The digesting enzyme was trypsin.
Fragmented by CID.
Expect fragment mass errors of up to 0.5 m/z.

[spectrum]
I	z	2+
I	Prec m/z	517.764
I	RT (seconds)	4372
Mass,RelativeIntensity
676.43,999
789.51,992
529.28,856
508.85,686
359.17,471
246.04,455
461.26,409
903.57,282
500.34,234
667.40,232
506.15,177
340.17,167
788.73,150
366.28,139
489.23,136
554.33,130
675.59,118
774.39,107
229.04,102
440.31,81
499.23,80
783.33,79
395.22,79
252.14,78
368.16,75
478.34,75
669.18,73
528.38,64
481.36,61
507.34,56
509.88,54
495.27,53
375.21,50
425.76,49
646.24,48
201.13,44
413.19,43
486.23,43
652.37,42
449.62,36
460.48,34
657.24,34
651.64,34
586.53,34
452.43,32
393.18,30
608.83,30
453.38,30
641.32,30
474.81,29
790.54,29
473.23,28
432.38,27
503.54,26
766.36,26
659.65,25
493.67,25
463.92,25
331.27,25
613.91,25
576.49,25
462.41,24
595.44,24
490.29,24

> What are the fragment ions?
[(252.14, "y2"), (366.28, "y3"), (529.28, "y4"), (676.43, "y5"), (789.51, "y6"), (903.57, "y7"), (246.04, "b2"), (359.17, "b3"), (506.15, "b4"), (669.18, "b5"), (783.33, "b6"), (229.04, "b2-NH3"), (489.23, "b4-NH3"), (652.37, "b5-NH3"), (766.36, "b6-NH3"), (331.27, "a3"), (508.85, "parent-H2O 2+"), (490.29, "b4-NH3 M+1"), (507.34, "b4 M+1"), (790.54, "y6 M+1")]

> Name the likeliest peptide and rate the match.
1) MNLFYNPK[Label:13C(6)15N(2)]: 99%

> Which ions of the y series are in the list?
y2, y3, y4, y5, y6 and y7.

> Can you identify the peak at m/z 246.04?
The ion b2 gives the peak at m/z 246.04; it corresponds to the first 2 residues (MN), charge 1+.

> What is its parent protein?
Uncharacterized protein (NWMN_1635, A0A0H3KDC8), residues 1 to 8.